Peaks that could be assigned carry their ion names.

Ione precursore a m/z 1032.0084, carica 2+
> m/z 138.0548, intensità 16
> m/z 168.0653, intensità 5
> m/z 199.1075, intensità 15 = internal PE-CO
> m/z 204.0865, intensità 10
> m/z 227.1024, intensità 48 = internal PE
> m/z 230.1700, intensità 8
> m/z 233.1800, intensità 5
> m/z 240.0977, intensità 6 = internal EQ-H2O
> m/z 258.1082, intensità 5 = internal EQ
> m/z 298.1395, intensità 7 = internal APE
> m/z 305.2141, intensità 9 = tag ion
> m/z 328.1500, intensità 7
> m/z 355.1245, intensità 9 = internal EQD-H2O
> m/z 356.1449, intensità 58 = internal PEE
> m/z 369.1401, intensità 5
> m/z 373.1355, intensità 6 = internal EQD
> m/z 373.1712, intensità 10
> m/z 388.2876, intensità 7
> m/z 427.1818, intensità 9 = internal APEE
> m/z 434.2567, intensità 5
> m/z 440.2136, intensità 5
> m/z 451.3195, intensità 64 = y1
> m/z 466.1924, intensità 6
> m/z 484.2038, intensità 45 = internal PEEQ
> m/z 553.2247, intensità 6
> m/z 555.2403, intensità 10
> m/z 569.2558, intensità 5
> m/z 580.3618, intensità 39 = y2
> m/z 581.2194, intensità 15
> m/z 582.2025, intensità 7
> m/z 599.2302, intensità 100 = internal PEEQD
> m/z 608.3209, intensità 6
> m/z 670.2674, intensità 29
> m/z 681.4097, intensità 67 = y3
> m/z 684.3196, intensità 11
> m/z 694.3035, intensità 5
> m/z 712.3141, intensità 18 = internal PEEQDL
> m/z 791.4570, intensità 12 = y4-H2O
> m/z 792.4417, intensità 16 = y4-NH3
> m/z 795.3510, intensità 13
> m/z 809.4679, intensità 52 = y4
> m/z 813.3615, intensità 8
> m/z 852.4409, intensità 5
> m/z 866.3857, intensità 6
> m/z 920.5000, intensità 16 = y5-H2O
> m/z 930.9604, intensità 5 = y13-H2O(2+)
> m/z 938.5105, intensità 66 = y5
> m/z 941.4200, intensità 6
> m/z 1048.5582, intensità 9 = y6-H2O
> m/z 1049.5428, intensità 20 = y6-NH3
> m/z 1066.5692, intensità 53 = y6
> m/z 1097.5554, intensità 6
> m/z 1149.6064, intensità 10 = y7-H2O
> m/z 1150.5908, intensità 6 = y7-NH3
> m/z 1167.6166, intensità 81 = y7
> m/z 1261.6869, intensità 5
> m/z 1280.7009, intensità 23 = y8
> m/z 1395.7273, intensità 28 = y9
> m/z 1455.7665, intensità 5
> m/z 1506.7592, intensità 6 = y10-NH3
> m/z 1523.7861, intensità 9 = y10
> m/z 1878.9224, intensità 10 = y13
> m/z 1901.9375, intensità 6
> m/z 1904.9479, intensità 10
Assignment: [Acetyl]-AAPEEQDLTQEQTEK[TMTpro]
Confidence: firm
Alternative assignments: none found
Mods: acetylation on the N-terminus and a TMTpro tag on K15; Calculated monoisotopic mass: 2062.0027 Da; Precursor error: -0.2 ppm; Neutral mass: 2062.002 Da

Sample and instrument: Source organism: Rattus norvegicus. Experimental condition: material: hippocampus; time: aged (70 weeks old at start); tmt mix: ethanol gavage and water gavage rats; fraction: 19. The digesting enzyme was trypsin. Measured on Q Exactive HF.